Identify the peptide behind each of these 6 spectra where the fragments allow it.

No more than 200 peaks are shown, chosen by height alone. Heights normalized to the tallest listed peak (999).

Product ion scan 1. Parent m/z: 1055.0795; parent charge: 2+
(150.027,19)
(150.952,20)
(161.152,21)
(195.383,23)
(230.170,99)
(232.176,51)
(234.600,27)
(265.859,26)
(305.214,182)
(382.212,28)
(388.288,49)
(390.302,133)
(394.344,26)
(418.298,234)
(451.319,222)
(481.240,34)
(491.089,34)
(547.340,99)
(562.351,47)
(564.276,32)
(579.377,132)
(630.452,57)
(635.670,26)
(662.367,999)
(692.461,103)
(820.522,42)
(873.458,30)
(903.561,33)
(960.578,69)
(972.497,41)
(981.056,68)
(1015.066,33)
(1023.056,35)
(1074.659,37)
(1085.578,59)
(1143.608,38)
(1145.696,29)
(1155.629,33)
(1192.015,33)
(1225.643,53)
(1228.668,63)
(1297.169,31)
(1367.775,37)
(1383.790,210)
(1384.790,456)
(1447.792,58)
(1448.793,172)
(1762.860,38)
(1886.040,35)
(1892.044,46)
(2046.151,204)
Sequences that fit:
  [TMTpro]-IEDE[Dehydrated]QALGM[Oxidation]QLQK[TMTpro], probability 0.85
Residues whose order the peaks leave open: E4-A6, G8-M9
Assignments:
- b3, 662.37
- b1, 418.30
- y1, 451.32
- y10-CH4SO, 1383.79
- cleaved tag, 305.21
- a1, 390.30
- y2, 579.38
- y3, 692.46
- b2, 547.34
- y6-CH4SO, 960.58
- b7, 1085.58
- y10, 1447.79
- b9-CH4SO, 1225.64
- y2-NH3, 562.35
- y4, 820.52
- b6, 972.50
- y5-CH4SO, 903.56

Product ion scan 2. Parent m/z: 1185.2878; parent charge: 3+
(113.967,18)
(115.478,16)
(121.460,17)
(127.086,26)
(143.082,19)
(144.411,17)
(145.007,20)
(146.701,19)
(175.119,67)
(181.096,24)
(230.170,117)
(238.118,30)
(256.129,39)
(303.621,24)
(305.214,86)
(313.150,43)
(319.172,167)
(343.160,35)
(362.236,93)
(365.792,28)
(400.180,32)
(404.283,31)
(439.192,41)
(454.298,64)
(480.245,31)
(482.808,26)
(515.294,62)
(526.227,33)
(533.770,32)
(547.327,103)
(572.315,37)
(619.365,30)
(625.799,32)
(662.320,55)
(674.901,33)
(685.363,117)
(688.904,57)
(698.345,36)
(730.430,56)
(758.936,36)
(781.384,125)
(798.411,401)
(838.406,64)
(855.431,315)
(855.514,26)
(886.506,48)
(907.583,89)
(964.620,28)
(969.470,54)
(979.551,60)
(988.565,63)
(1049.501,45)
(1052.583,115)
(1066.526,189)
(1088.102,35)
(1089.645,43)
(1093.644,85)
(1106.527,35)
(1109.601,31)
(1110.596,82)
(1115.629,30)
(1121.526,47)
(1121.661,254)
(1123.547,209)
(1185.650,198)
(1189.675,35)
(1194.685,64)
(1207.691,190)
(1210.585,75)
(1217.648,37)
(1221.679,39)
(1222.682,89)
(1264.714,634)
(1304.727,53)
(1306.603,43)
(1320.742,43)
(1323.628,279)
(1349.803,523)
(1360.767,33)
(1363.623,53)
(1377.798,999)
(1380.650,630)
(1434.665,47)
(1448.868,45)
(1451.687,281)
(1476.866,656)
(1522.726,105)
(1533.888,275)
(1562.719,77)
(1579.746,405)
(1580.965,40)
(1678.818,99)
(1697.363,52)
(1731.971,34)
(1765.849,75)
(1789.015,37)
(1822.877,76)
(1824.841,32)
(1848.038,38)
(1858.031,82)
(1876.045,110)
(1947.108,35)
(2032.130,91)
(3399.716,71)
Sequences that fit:
  [TMTpro]-GP[Oxidation]K[TMTpro]GENGIVGPTGSVGAAGP[Oxidation]SGPNGP[Oxidation]P[Oxidation]GPVGSR, probability 0.90
From protein: Collagen alpha-2(I) chain (Col1a2, Q01149)
Residues: 751-783
Residues whose order the peaks leave open: P2-K3, P11-T12, P29-V30, G31-S32
Assignments:
- b8, 1377.80
- b9, 1476.87
- b7, 1264.71
- y15, 1380.65
- a8, 1349.80
- y18, 1579.75
- y8, 798.41
- y9, 855.43
- y16, 1451.69
- y14, 1323.63
- b10, 1533.89
- y12, 1123.55
- b6, 1207.69
- y11, 1066.53
- y3, 319.17
- y8-NH3, 781.38
- y7, 685.36
- b14, 1876.05
- y17, 1522.73
- b5++, 547.33
- y19, 1678.82
- b1, 362.24
- b16, 2032.13
- b3, 907.58
- cleaved tag, 305.21
- b5, 1093.64
- b14-H2O, 1858.03
- y18-NH3, 1562.72
- y21, 1822.88
- y20, 1765.85
- y13, 1210.59
- y1, 175.12
- y9-NH3, 838.41
- b3++, 454.30
- y5, 515.29
- b15-NH3++, 979.55
- b9-NH3++, 730.43
- y14++, 662.32
- y10, 969.47
- y15-NH3, 1363.62
- y16-NH3, 1434.67
- y11-NH3, 1049.50
- a9, 1448.87
- internal GPTG, 313.15
- y14-NH3, 1306.60
- internal GPT, 256.13
- a14, 1848.04
- y6, 572.32
- b13, 1789.02
- b10-NH3++, 758.94
- b6-H2O, 1189.68
- y12-NH3, 1106.53
- internal PTGS, 343.16
- b8-NH3, 1360.77
- internal P[Oxidation]SGPNG, 526.23
- y11++, 533.77
- internal P[Oxidation]P[Oxidation]GPV, 480.25
- internal GPT-H2O, 238.12
- b4++, 482.81
- internal AA, 143.08

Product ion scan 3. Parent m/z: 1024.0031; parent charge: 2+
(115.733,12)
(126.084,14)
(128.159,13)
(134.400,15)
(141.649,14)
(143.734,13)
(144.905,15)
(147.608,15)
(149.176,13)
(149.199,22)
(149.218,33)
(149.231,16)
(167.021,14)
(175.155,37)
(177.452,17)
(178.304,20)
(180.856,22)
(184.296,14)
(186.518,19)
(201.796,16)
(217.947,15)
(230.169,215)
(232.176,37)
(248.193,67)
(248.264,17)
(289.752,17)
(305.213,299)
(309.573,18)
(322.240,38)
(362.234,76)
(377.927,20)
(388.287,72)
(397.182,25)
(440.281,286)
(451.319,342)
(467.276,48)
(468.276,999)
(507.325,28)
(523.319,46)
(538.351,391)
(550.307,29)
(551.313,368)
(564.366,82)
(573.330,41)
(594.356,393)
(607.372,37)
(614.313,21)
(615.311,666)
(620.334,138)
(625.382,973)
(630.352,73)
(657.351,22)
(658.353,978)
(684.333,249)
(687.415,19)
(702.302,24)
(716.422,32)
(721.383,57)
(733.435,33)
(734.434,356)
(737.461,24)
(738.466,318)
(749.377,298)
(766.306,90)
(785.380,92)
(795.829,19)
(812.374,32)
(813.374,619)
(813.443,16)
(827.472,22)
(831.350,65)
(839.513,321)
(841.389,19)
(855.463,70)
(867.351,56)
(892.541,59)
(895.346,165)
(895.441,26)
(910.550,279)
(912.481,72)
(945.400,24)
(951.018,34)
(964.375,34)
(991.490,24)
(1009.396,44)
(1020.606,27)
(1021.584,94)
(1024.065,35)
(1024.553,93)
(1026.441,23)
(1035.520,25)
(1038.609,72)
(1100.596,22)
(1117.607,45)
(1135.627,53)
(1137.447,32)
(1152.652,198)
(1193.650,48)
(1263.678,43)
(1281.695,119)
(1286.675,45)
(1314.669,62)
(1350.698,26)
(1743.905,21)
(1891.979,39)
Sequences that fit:
  [+304.2071]-YM[+15.9949]C[+47.9847]ENQATISSK[+304.2071], probability 0.40
Assignments:
- b1, 468.28
- y3, 625.38
- b2, 615.31
- y2, 538.35
- b2-CH4SO, 551.31
- y1, 451.32
- y5, 839.51
- y4, 738.47
- cleaved tag, 305.21
- a1, 440.28
- y6, 910.55
- y8, 1152.65
- b4, 895.35
- y9, 1281.70
- y7-NH3, 1021.58
- b3, 766.31
- y7, 1038.61
- b4-CH4SO, 831.35
- y6-H2O, 892.54
- a4, 867.35
- y8-NH3, 1135.63
- b5, 1009.40
- y9-H2O, 1263.68
- y3-H2O, 607.37
- b6, 1137.45
- y7-H2O, 1020.61
- b3-CH4SO, 702.30

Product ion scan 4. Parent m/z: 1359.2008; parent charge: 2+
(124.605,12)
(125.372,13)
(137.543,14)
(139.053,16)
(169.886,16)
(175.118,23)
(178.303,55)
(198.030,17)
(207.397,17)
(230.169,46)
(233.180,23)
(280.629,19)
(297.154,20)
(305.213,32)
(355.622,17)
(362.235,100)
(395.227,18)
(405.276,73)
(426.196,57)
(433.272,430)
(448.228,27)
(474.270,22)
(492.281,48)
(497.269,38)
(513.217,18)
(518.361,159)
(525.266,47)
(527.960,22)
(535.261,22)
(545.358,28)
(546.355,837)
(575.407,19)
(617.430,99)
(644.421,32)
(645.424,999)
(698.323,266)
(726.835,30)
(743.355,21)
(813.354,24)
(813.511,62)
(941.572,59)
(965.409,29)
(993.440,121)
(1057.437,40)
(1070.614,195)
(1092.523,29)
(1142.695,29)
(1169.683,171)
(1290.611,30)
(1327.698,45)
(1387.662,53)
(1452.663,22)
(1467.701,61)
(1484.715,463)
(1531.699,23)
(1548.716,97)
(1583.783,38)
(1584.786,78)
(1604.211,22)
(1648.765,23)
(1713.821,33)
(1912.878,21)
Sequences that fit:
  [TMTpro]-GAIVPAQEVPPPTVPM[Oxidation]DYSW[Oxidation]AR, probability 0.60
  [TMTpro]-GAIVPAQEVPPPTVP[Oxidation]MDYSW[Oxidation]AR, probability 0.10
Positional isomers that this scan does not fully resolve.
Assignments (top candidate):
- b4, 645.42
- b3, 546.36
- y13-CH4SO, 1484.72
- b2, 433.27
- y5, 698.32
- b8, 1070.61
- b9, 1169.68
- a3, 518.36
- y8-CH4SO, 993.44
- b1, 362.24
- a4, 617.43
- y13, 1548.72
- a2, 405.28
- b6, 813.51
- b7, 941.57
- internal PAQE, 426.20
- y12-CH4SO, 1387.66
- internal PPPTV, 492.28
- internal PAQEV, 525.27
- y8, 1057.44
- y14-CH4SO, 1583.78
- cleaved tag, 305.21
- y11-CH4SO, 1290.61
- y3, 448.23
- y6, 813.35
- y1, 175.12
- y4, 535.26
- internal PAQ, 297.15
- internal PPTV, 395.23

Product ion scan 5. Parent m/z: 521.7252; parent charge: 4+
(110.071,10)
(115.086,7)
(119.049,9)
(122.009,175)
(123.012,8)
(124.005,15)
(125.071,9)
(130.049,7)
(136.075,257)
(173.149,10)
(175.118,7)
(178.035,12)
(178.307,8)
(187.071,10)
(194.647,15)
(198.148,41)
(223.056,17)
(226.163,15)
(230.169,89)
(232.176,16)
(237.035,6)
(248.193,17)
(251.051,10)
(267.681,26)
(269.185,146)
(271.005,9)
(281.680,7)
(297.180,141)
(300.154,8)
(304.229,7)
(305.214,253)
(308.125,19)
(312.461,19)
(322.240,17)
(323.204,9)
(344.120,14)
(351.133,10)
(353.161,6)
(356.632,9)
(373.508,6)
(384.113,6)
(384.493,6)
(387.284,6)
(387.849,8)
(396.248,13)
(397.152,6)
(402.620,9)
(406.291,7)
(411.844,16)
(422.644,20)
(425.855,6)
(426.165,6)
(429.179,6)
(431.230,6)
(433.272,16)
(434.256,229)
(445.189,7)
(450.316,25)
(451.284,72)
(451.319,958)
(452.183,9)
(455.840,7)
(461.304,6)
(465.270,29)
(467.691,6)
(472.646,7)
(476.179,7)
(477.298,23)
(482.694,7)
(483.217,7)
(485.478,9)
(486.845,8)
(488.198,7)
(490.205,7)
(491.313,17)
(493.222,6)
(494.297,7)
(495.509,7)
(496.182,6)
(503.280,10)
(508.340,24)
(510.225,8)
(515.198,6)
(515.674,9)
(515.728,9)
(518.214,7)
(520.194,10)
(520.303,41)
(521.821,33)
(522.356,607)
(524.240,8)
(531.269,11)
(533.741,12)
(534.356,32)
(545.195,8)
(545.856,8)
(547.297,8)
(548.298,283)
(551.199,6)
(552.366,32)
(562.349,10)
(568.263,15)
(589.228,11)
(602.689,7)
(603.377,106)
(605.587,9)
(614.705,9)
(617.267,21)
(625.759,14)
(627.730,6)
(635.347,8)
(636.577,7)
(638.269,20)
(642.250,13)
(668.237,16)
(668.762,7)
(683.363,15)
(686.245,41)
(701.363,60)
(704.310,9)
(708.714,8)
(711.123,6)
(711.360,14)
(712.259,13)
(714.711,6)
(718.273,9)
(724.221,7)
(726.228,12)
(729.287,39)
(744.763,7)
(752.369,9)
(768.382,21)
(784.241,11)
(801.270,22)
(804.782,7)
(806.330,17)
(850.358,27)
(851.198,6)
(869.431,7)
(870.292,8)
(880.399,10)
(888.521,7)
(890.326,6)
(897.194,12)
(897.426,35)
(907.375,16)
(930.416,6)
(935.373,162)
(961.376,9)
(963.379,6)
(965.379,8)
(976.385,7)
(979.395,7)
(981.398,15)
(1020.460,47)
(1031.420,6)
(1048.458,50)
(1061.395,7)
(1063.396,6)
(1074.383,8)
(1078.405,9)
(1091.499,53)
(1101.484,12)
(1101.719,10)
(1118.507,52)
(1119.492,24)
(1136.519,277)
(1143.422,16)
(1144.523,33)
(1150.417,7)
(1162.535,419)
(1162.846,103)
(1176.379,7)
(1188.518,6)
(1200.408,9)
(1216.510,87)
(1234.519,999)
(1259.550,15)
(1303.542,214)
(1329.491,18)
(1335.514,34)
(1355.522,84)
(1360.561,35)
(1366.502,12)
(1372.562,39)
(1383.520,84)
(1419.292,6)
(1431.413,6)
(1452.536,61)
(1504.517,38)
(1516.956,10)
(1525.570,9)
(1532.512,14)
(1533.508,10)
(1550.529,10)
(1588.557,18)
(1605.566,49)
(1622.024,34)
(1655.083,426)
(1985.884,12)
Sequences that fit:
  [TMTpro]-ENYGELADC[Methylthio]C[Methylthio]TK[TMTpro] plus a calcium ion in place of two protons (+37.947 Da), site not determined, probability 0.40
Assignments:
- b8, 1234.52
- y1, 451.32
- b2, 548.30
- imm. Y, 136.08
- cleaved tag, 305.21
- b1, 434.26
- b5, 935.37
- b8-H2O, 1216.51
- b9, 1383.52
- a9, 1355.52
- y3, 701.36
- a7, 1091.50
- b6, 1048.46
- a6, 1020.46
- a10, 1504.52
- y2-H2O, 534.36
- y2, 552.37
- y4, 850.36
- y2-H2O++, 267.68
- b7, 1119.49
- b4, 768.38
- internal C[+45.9877]T-CO, 223.06
- a5, 907.38
- a3, 683.36
- y1++, 226.16
- b3, 711.36
- b10, 1532.51
- b7-H2O, 1101.48
- b2-NH3, 531.27
- internal AD, 187.07
- b10 isotope, 1533.51
- internal C[+45.9877]T, 251.05
- y5, 965.38
- internal LAD, 300.15
- b6-NH3, 1031.42

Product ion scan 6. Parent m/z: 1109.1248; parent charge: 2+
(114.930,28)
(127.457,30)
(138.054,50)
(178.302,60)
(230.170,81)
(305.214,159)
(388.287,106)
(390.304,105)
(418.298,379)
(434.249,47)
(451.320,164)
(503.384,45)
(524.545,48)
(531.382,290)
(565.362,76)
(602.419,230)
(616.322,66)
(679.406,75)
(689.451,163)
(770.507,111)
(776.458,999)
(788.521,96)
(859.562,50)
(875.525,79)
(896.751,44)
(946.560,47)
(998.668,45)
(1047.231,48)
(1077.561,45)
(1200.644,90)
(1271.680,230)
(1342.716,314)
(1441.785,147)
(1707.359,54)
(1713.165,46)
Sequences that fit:
  [TMTpro]-LIASVAD[Dehydrated]DEAAVPNNK[TMTpro], probability 0.30
  [TMTpro]-LIASVADD[Dehydrated]EAAVPNNK[TMTpro], probability 0.30
  [TMTpro]-LIASVADDE[Dehydrated]AAVPNNK[TMTpro], probability 0.30
Positional isomers that this scan does not fully resolve.
From protein: L-lactate dehydrogenase B chain (Ldhb, P16125)
Residues: 8-23
Assignments (top candidate):
- y4, 776.46
- b1, 418.30
- b11, 1342.72
- b2, 531.38
- b10, 1271.68
- b3, 602.42
- y1, 451.32
- b4, 689.45
- cleaved tag, 305.21
- b12, 1441.79
- b5-H2O, 770.51
- a1, 390.30
- b5, 788.52
- b9, 1200.64
- y5, 875.53
- y2, 565.36
- y3, 679.41
- b6, 859.56
- y6, 946.56
- a2, 503.38

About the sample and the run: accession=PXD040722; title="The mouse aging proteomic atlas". In terms of species, the sample is from Mus musculus. The enzyme used for digestion was trypsin. Instrument for these spectra: Orbitrap Fusion Lumos.